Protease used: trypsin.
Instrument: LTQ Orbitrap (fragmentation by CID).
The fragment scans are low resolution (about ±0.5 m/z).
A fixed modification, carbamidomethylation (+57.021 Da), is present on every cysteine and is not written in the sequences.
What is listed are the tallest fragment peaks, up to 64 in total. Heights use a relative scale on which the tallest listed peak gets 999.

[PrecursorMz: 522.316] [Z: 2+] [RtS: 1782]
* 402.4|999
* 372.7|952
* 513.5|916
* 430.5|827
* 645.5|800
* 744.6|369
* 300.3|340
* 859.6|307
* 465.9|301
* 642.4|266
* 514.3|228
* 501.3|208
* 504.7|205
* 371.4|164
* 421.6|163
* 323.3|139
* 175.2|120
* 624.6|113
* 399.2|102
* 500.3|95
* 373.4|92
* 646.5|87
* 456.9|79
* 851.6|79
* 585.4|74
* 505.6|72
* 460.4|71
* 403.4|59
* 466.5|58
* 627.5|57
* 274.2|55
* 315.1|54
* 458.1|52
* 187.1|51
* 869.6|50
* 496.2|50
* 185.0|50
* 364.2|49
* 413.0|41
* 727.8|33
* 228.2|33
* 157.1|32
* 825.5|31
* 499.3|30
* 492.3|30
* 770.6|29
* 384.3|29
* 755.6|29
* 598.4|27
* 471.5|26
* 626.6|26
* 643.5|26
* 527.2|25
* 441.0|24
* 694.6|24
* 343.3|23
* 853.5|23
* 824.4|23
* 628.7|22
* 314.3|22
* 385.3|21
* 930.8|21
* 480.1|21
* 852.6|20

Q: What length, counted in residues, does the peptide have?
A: Residue count: 9.

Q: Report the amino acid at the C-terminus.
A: Arginine [R].

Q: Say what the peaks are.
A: 175.2 [y1+], 274.2 [y2+], 402.4 [y3+], 645.5 [y5+], 323.3 [y5++], 744.6 [y6+], 372.7 [y6++], 859.6 [y7+], 430.5 [y7++], 465.9 [y8++], 300.3 [b3+], 399.2 [b4+], 642.4 [b6+], 770.6 [b7+], 869.6 [b8+], 500.3 [y4-NH3+], 627.5 [y5-H2O+], 851.6 [b8-H2O+], 513.5 [precursor-H2O++], 403.4 [y3+ iso1], 643.5 [b6+ iso1], 646.5 [y5+ iso1]

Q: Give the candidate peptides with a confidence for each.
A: LADVKDKVR
Confidence: 99%

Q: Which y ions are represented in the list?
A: y1, y2, y3, y5, y6, y7 and y8.

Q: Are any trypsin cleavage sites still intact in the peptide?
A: 2 missed, following K5 and K7.

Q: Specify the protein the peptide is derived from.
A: Trigger factor (tig, B5ZMH5, Rhizobium leguminosarum), residues 32 to 40.